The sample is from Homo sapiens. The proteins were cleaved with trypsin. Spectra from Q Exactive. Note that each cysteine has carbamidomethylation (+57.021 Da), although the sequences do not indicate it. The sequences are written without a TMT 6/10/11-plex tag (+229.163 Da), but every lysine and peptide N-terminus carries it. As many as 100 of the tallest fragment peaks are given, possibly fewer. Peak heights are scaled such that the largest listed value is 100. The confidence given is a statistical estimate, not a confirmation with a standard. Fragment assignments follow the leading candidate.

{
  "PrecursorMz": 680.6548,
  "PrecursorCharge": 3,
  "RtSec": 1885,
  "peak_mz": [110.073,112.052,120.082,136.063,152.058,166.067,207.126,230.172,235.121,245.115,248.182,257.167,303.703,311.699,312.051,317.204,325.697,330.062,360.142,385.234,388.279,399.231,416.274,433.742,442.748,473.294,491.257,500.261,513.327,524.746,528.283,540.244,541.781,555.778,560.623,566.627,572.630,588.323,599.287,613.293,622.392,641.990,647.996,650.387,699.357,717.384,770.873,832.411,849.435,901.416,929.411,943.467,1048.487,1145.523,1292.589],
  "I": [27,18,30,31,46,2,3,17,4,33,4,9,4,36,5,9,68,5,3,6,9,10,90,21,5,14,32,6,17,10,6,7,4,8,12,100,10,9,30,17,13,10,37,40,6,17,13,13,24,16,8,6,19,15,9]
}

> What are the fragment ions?
y_2 +PE = 245.115, y_3 +D = 360.142, b_1 +S = 317.204, b_2 +V = 416.274, b_3 +P = 513.327, b_4 +H = 650.387, b_4(2+) = 325.697, b_5(2+) +F = 399.231, b_7(2+) +S(ph)D = 540.244, y_6-H2O = 943.467, y_8-H3PO4 = 1145.523, y_9-H3PO4 = 1292.589, b_6-H3PO4(2+) = 433.742, b_7-H3PO4(2+) = 491.257, b_8-H3PO4(2+) = 555.778, b_9-H3PO4(2+) = 613.293, b_11-H3PO4(2+) = 849.435, a_2 = 388.279, a_4 = 622.392, precursor-H3PO4(3+) = 647.996, internal PH-CO = 207.126, internal PH = 235.121, internal DK = 473.294, internal DKD = 588.323, H immonium = 110.073, F immonium = 120.082, whole tag = 230.172

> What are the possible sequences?
1. SVPHFS(ph)DEDKDPE - confident

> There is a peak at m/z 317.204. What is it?
The signal at m/z 317.204 corresponds to b_1, namely the first residue (S), charge 1+.

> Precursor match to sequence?
The expected m/z is 680.6503, making the error +6.6 ppm.

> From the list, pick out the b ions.
b1, b2, b3, b4, b5 and b7.